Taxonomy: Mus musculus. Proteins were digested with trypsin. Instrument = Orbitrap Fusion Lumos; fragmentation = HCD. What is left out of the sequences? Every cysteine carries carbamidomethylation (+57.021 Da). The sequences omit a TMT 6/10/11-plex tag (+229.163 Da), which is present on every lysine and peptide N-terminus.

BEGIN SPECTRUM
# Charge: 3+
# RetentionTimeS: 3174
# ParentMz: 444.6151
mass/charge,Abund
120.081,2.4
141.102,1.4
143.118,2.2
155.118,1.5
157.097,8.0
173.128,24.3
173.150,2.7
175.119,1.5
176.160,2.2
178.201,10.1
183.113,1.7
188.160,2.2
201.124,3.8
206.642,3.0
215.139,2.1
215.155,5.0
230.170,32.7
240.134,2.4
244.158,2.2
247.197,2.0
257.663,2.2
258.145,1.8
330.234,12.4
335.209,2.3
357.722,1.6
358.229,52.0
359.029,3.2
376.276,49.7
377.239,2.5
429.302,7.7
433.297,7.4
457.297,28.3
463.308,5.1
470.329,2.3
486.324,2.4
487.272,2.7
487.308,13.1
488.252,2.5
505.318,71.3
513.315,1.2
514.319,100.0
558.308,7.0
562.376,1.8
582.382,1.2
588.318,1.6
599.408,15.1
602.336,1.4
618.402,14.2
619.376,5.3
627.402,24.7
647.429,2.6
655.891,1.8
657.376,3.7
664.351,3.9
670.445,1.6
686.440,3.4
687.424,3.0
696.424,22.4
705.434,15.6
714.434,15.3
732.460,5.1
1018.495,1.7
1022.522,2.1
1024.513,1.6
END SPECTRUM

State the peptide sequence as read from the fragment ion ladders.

Precursor: m/z 444.6151; charge: 3+; neutral mass: 1330.823 Da.

y ladder as read from the C-terminus, with water plus a proton (19.018) as the base:
y1 376.276: +357.258 = K(+229.16)
y2 505.318: +129.042 = E
y3 618.402: +113.084 = L/I
y4 705.434: +87.032 = S
Last y -> MH+ (whole peptide): 626.40 = an unresolved gap

b ions in order from the N-terminus, measured from a proton (1.007):
b1 358.229: +357.222 = Q with the terminal +229.16
b2 457.297: +99.068 = V
b3 514.319: +57.022 = G
b4 627.402: +113.083 = L/I
b5 714.434: +87.032 = S
What remains between the final b ion and the whole peptide (MH+, less water)? 599.39 = an unresolved gap

With a calculated mass of 1330.823 Da, QVGISLEK is the matched peptide. Telling L from I takes more than these masses.

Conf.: 0.99
Annotation:
y_1 +K: 376.276
y_2 +E: 505.318
y_3 +L: 618.402
y_4 +S: 705.434
b_1 +Q: 358.229
b_2 +V: 457.297
b_3 +G: 514.319
b_4 +I: 627.402
b_5 +S: 714.434
y_2-H2O: 487.308
y_2-H2O^2+: 244.158
y_4-H2O: 687.424
b_5-H2O: 696.424
a_1: 330.234
a_2: 429.302
a_3: 486.324
a_4: 599.408
a_5: 686.440
int(VG): 157.097
int(IS-CO): 173.128
int(IS-H2O): 183.113
int(IS): 201.124
int(GIS-H2O): 240.134
int(GIS): 258.145
cleaved tag: 230.170